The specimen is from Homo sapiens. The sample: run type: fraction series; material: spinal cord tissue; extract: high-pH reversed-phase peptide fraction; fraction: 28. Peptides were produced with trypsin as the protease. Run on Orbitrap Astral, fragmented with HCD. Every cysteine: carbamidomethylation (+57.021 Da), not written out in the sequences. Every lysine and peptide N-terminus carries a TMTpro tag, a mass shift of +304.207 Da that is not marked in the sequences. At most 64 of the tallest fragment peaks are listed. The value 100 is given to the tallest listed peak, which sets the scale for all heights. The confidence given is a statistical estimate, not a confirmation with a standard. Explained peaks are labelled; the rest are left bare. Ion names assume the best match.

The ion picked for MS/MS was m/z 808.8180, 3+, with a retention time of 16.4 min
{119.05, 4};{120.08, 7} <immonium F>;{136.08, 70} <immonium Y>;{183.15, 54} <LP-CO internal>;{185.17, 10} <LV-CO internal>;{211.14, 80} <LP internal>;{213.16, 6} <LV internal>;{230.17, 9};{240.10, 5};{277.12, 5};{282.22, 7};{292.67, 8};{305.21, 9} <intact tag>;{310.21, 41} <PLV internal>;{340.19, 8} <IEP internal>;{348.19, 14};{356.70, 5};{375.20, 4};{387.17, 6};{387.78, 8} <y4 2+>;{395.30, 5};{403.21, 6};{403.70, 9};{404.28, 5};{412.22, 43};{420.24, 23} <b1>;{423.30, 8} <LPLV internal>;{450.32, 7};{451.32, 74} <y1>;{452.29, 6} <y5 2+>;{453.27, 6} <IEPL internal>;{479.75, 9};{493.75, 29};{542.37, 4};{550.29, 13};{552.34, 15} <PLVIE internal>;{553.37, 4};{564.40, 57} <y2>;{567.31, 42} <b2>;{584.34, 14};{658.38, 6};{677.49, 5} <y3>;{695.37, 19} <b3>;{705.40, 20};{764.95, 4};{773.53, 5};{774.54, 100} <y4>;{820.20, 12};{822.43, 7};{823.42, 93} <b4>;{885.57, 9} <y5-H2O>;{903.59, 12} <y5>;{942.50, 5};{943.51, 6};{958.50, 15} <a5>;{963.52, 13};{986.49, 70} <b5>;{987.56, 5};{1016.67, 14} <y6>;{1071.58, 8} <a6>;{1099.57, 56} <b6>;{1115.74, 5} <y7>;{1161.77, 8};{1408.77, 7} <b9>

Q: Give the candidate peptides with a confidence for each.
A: DFQQYLPLVIEPLIK - 99%

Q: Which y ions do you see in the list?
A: y1, y2, y3, y4, y5, y6 and y7.